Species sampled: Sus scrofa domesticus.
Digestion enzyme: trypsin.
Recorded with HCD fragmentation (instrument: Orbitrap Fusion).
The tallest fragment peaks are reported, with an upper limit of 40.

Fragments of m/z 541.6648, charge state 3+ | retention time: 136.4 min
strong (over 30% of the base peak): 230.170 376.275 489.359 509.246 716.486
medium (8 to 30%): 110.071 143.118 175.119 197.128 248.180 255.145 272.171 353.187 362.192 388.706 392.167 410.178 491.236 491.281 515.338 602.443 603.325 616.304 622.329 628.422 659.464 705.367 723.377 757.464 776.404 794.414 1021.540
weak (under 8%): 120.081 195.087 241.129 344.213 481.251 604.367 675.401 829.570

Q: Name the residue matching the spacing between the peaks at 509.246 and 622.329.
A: A residue mass of 113.084, that of leucine or isoleucine (L/I), matches the observed gap of 113.083.

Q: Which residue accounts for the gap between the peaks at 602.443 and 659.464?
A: The gap comes to 57.021. The residue that fits is glycine (G), residue mass 57.021.

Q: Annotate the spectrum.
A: 110.071: H immonium, 195.087: b2, 230.170: whole tag, 353.187: b7-H2O++, 362.192: b7++, 376.275: y1, 388.706: b8-H2O++, 392.167: b4-H2O, 410.178: b4, 481.251: a5, 489.359: y2, 491.236: b5-H2O, 509.246: b5, 602.443: y3, 622.329: b6, 659.464: y4, 705.367: b7-H2O, 716.486: y5, 723.377: b7, 776.404: b8-H2O, 794.414: b8, 829.570: y6, 1021.540: b11

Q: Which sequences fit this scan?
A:
#1 HGNTVLTALGGILK(+229.16), probability 99%

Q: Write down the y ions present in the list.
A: y1, y2, y3, y4, y5 and y6.

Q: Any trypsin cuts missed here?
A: No missed cleavages.

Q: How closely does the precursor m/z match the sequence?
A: Calculated m/z 541.6646 implies an error of +0.5 ppm.

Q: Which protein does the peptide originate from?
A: Myoglobin (MB, P02189), residues 65 to 78 (not unique: other genes encoding it, 4).